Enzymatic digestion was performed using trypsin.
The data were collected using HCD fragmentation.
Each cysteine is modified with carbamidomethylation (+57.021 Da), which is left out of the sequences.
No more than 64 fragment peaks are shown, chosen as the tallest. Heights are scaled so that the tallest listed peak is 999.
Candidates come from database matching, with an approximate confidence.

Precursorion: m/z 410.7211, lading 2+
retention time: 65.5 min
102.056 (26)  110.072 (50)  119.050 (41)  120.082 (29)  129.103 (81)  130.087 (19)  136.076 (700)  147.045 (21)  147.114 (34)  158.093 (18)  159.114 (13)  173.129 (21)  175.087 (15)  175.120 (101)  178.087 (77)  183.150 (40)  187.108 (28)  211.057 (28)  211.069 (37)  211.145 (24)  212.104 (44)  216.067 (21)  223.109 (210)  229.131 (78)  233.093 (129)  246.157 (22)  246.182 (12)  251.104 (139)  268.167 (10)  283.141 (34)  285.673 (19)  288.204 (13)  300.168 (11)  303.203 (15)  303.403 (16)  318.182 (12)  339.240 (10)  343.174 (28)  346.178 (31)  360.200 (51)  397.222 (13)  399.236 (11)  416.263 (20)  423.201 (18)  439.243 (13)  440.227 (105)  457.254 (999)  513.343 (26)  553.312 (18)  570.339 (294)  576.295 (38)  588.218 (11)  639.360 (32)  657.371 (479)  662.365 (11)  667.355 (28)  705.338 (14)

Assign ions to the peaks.
175.120 y1 +R; 246.157 y2 +A; 360.200 y3 +N; 457.254 y4 +P; 229.131 y4 2+; 570.339 y5 +L; 285.673 y5 2+; 657.371 y6 +S; 251.104 b2 +YS; 158.093 y1-NH3; 343.174 y3-NH3; 439.243 y4-H2O; 440.227 y4-NH3; 553.312 y5-NH3; 639.360 y6-H2O; 233.093 b2-H2O; 346.178 b3-H2O; 223.109 a2; 183.150 LP-CO internal; 211.145 LP internal; 212.104 PN internal; 283.141 PNA internal; 136.076 immonium Y

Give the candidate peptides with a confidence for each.
YSLPNAR (0.99)